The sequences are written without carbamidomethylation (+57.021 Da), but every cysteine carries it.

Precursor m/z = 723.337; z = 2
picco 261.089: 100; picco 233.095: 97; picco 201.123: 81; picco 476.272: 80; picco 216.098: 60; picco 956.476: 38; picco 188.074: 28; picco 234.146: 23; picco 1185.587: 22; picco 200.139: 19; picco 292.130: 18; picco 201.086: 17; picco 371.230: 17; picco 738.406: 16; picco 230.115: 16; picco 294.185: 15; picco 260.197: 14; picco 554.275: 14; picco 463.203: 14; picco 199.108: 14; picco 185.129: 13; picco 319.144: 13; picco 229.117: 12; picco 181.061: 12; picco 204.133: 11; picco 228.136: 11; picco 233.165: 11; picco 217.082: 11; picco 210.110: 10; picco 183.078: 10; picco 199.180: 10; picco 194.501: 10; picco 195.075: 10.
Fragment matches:
260.197: y2
476.272: y4
738.406: y6
956.476: y8
1185.587: y10
261.089: b2
371.230: y3-H2O
233.095: a2
216.098: int QS
217.082: int SE
230.115: int TQ
Sequence: METQSMYVSELK (probable)
Modifications: none
Elemental formula: C61H100N14O22S2
Intensity explained: 55%
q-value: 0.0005
Source protein: TNF receptor-associated factor 6 (TRAF6, Q9Y4K3)
Taxon: Homo sapiens
Stretches of unproven order: M1-E2, T3-Q4, S5-M6, Y7-V8, S9-E10, L11-K12

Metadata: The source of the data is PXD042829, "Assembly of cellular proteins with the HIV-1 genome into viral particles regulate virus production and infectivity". The specimen is from Homo sapiens. Experimental condition: strain: SupT1; material: whole-cell lysate; dataset: whole-cell proteome. The peptides come from proteins digested with trypsin. MS used: Q Exactive. Where isotope peaks gave a fragment's charge, it was converted to its singly charged m/z.